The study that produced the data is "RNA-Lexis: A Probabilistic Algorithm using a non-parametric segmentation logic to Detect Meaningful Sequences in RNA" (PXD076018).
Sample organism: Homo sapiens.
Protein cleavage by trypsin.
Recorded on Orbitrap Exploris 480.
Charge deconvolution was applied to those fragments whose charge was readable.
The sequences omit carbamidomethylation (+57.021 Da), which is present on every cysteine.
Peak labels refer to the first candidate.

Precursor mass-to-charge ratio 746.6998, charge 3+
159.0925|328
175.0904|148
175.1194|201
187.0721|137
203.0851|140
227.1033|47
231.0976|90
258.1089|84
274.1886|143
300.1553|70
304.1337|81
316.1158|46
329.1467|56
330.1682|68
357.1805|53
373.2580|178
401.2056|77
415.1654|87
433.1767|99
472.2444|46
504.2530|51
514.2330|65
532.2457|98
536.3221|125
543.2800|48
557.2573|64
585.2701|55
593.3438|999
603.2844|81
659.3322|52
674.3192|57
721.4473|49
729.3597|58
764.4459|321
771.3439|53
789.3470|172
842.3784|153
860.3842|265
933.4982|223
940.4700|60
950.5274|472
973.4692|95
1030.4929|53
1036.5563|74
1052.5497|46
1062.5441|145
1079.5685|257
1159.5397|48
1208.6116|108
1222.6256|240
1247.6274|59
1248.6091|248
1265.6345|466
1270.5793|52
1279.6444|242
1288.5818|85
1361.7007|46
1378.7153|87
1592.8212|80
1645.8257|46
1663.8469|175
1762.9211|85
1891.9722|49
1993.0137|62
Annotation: 159.0925 imm(W); 175.0904 a(2); 175.1194 y(1); 187.0721 internal-AD; 203.0851 b(2); 231.0976 internal-TE; 258.1089 internal-AAD; 274.1886 y(2); 300.1553 internal-EVA; 304.1337 b(3); 316.1158 internal-GEE; 329.1467 internal-AADA; 330.1682 internal-TEV; 357.1805 internal-VAAD; 373.2580 y(3); 401.2056 internal-ATEV; 415.1654 b(4)-H2O; 433.1767 b(4); 504.2530 a(5); 514.2330 b(5)-H2O; 532.2457 b(5); 536.3221 y(4); 585.2701 b(6)-H2O; 593.3438 y(5); 603.2844 b(6); 674.3192 b(7); 764.4459 y(6); 771.3439 b(8)-H2O; 789.3470 b(8); 842.3784 b(9)-H2O; 860.3842 b(9); 933.4982 y(7)-NH3; 950.5274 y(7); 973.4692 b(10); 1030.4929 b(11); 1062.5441 y(8)-NH3; 1079.5685 y(8); 1159.5397 b(12); 1208.6116 y(9); 1247.6274 y(10)-H2O; 1248.6091 y(10)-NH3; 1265.6345 y(10); 1270.5793 b(13)-H2O; 1288.5818 b(13); 1361.7007 y(11)-NH3; 1378.7153 y(11)
Proposed peptide: MATEVAADALGEEWK[Carbamyl]GYVVR
Confidence: 90%
Modified residues: carbamylation on K15; Elemental formula: C98H152N26O32S; Monoisotopic mass: 2237.0787 Da; Precursor error: -0.5 ppm; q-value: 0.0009; From protein: Small ribosomal subunit protein eS6 (RPS6, P62753); Location: 32-51; Measured neutral mass: 2237.078 Da; Stretches of unproven order: M1-A2